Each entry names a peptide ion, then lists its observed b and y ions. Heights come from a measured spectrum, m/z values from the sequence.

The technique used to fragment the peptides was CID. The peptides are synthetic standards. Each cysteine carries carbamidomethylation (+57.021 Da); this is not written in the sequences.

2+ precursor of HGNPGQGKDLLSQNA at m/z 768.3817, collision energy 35
[309.131,35.0] b3
[332.156,6.0] y3
[406.183,2.0] b4
[419.188,18.0] y4
[444.743,4.0] y8++
[446.207,3.0] b9++
[463.205,6.0] b5
[502.749,3.0] b10++
[532.273,10.0] y5
[537.283,5.0] y10++
[559.291,5.0] b11++
[565.794,2.0] y11++
[591.263,37.0] b6
[602.807,6.0] b12++
[614.320,20.0] y12++
[645.357,15.0] y6
[648.285,15.0] b7
[666.836,29.0] b13++
[671.341,19.0] y13++
[699.852,13.0] y14++
[723.858,67.0] b14++
[760.384,15.0] y7
[776.380,10.0] b8
[888.479,6.0] y8
[891.407,20.0] b9
[945.500,25.0] y9
[1004.491,29.0] b10
[1073.559,5.0] y10
[1117.575,97.0] b11
[1130.580,9.0] y11
[1204.607,19.0] b12
[1227.633,100.0] y12
[1332.666,3.0] b13
[1341.676,22.0] y13
[1398.697,8.0] y14

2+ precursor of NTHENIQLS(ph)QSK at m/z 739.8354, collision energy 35
[234.145,1.0] y2
[353.157,2.0] b3
[355.167,1.0] b6++
[362.203,1.0] y3
[442.218,1.0] y7++
[482.199,6.0] b4
[529.202,7.0] y4
[559.237,1.0] b9++
[596.242,4.0] b5
[623.267,3.0] b10++
[632.290,30.0] y10++
[642.286,11.0] y5
[666.783,2.0] b11++
[682.814,100.0] y11++
[709.326,18.0] b6
[837.385,8.0] b7
[883.428,4.0] y7
[950.469,10.0] b8
[997.471,5.0] y8
[1126.514,4.0] y9
[1263.573,2.0] y10

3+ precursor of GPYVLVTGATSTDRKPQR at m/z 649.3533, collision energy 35
[318.145,8.0] b3
[342.717,2.0] y5++
[417.213,6.0] b4
[450.754,1.0] y7++
[494.270,2.0] y8++
[530.297,12.0] b5
[544.794,2.0] y9++
[580.313,6.0] y10++
[608.823,22.0] y11++
[629.366,12.0] b6
[659.347,33.0] y12++
[684.426,2.0] y5
[708.881,74.0] y13++
[709.867,11.0] b14++
[730.413,6.0] b7
[765.423,100.0] y14++
[814.958,39.0] y15++
[896.489,22.0] y16++

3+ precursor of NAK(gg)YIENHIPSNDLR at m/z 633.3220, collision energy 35
[288.203,32.0] y2
[351.182,3.0] y6++
[407.725,1.0] y7++
[428.225,12.0] b3
[476.254,2.0] y8++
[517.273,2.0] y4
[533.275,11.0] y9++
[542.762,23.0] b8++
[591.289,17.0] b4
[597.797,10.0] y10++
[599.304,42.0] b9++
[604.305,4.0] y5
[647.831,1.0] b10++
[654.339,12.0] y11++
[691.347,1.0] b11++
[701.358,100.0] y6
[704.373,4.0] b5
[735.870,37.0] y12++
[805.882,52.0] b13++
[814.442,5.0] y7
[833.415,3.0] b6
[856.939,14.0] y13++
[892.458,2.0] y14++
[947.458,1.0] b7
[1084.517,2.0] b8
[1197.601,3.0] b9

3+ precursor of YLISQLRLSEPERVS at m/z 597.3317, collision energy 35
[277.155,10.0] b2
[294.161,4.0] y5++
[390.239,2.0] b3
[437.761,2.0] b7++
[458.740,1.0] y8++
[477.271,1.0] b4
[490.262,2.0] y4
[494.303,2.0] b8++
[536.791,7.0] y9++
[537.819,5.0] b9++
[587.315,10.0] y5
[657.362,6.0] y11++
[700.878,39.0] y12++
[716.357,3.0] y6
[718.413,1.0] b6
[757.420,100.0] y13++
[793.438,2.0] b13++
[803.389,3.0] y7
[813.962,2.0] y14++
[874.515,2.0] b7
[916.473,2.0] y8
[1203.673,1.0] b10

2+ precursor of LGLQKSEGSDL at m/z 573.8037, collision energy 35
[247.129,3.0] y2
[284.197,4.0] b3
[314.195,2.0] b6++
[334.161,2.0] y3
[391.182,7.0] y4
[412.255,14.0] b4
[432.209,2.0] y8++
[450.743,2.0] b9++
[488.751,20.0] y9++
[508.256,100.0] b10++
[517.262,5.0] y10++
[520.225,14.0] y5
[540.350,8.0] b5
[607.257,10.0] y6
[627.382,5.0] b6
[735.352,20.0] y7
[756.425,8.0] b7
[813.446,3.0] b8
[863.411,15.0] y8
[900.479,9.0] b9
[976.495,3.0] y9
[1015.505,5.0] b10
[1033.516,1.0] y10

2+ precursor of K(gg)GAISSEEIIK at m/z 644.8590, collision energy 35
[260.197,7.0] y2
[300.167,9.0] b2
[371.204,29.0] b3
[373.281,6.0] y3
[458.722,2.0] b8++
[484.288,53.0] b4
[502.324,11.0] y4
[515.264,3.0] b9++
[571.320,11.0] b5
[571.806,2.0] b10++
[631.366,5.0] y5
[658.352,2.0] b6
[718.398,19.0] y6
[787.394,10.0] b7
[805.430,100.0] y7
[916.437,10.0] b8
[918.514,53.0] y8
[989.551,27.0] y9
[1029.521,18.0] b9
[1046.573,13.0] y10
[1142.605,14.0] b10

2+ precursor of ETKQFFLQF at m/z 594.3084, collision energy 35
[231.098,8.1] b2
[294.145,58.6] y2
[359.193,5.1] b3
[391.198,2.0] b6++
[407.229,54.5] y3
[447.740,14.1] b7++
[479.263,4.0] y7++
[487.251,7.1] b4
[511.769,100.0] b8++
[529.787,5.1] y8++
[554.297,52.5] y4
[634.320,18.2] b5
[701.366,17.2] y5
[781.388,25.2] b6
[829.424,12.1] y6
[894.472,36.4] b7
[957.519,12.1] y7
[1022.531,15.1] b8

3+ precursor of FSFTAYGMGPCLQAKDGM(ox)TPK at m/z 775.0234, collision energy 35
[432.218,2.0] y8++
[483.224,3.0] b4
[496.247,1.0] y9++
[549.270,2.0] y5
[552.790,5.0] y10++
[554.261,6.0] b5
[664.297,2.0] y6
[681.331,20.0] y12++
[709.842,53.0] y13++
[717.324,8.0] b6
[803.873,76.0] y15++
[885.405,100.0] y16++
[887.900,10.0] b16++
[905.386,6.0] b8
[920.923,31.0] y17++
[962.408,5.0] b9
[971.447,25.0] y18++
[991.488,2.0] y9
[1040.452,2.0] b19++
[1044.981,12.0] y19++
[1088.497,4.0] y20++

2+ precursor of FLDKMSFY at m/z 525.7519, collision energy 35
[182.081,19.0] y1
[261.160,25.0] b2
[329.150,11.0] y2
[338.162,1.0] y5++
[376.187,5.0] b3
[395.676,5.0] y6++
[416.182,2.0] y3
[435.215,14.0] b7++
[452.218,2.0] y7++
[504.282,4.0] b4
[547.222,2.0] y4
[635.322,4.0] b5
[675.317,5.0] y5
[722.354,12.0] b6
[790.344,100.0] y6
[869.423,35.0] b7
[903.428,5.0] y7

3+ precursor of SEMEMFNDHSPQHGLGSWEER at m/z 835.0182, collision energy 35
[304.162,9.0] y2
[348.122,6.0] b3
[433.204,2.0] y3
[477.165,10.0] b4
[535.754,21.0] y9++
[599.784,2.0] y10++
[604.721,3.0] b10++
[608.205,4.0] b5
[619.283,2.0] y4
[648.310,14.0] y11++
[653.247,3.0] b11++
[691.826,20.0] y12++
[706.315,9.0] y5
[717.277,3.0] b12++
[755.274,6.0] b6
[760.355,9.0] y13++
[763.337,100.0] y6
[785.806,23.0] b13++
[814.317,20.0] b14++
[817.869,44.0] y14++
[869.317,2.0] b7
[870.859,7.0] b15++
[874.890,26.0] y15++
[876.421,22.0] y7
[899.370,5.0] b16++
[933.442,47.0] y8
[942.886,2.0] b17++
[948.425,53.0] y16++
[984.344,4.0] b8
[1013.945,59.0] y17++
[1070.501,17.0] y9
[1078.466,31.0] y18++
[1100.447,20.0] b19++
[1121.403,7.0] b9
[1143.986,37.0] y19++
[1164.968,6.0] b20++
[1198.560,2.0] y10
[1208.435,8.0] b10
[1295.613,10.0] y11
[1382.645,3.0] y12
[1433.546,9.0] b12
[1519.704,1.0] y13

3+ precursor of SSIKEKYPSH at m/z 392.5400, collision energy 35
[156.077,50.0] y1
[170.584,10.0] y3++
[175.071,10.0] b2
[243.109,10.0] y2
[252.116,30.0] y4++
[288.155,3.3] b3
[316.164,10.0] y5++
[337.198,3.3] b6++
[340.162,76.7] y3
[380.685,66.7] y6++
[416.250,3.3] b4
[418.729,40.0] b7++
[444.732,60.0] y7++
[467.256,16.7] b8++
[501.274,100.0] y8++
[503.225,23.3] y4
[510.772,13.3] b9++
[545.293,40.0] b5
[673.388,13.3] b6
[760.362,6.7] y6

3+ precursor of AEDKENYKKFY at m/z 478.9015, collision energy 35
[182.081,5.0] y1
[201.087,7.0] b2
[293.173,38.0] y4++
[316.114,3.0] b3
[329.150,5.0] y2
[374.705,17.0] y5++
[425.682,4.0] b7++
[431.727,8.0] y6++
[444.209,39.0] b4
[457.245,29.0] y3
[496.248,3.0] y7++
[553.777,7.0] b9++
[560.295,18.0] y8++
[573.251,3.0] b5
[585.340,6.0] y4
[617.809,100.0] y9++
[627.312,15.0] b10++
[682.330,14.0] y10++
[687.294,3.0] b6
[748.403,1.0] y5
[978.453,1.0] b8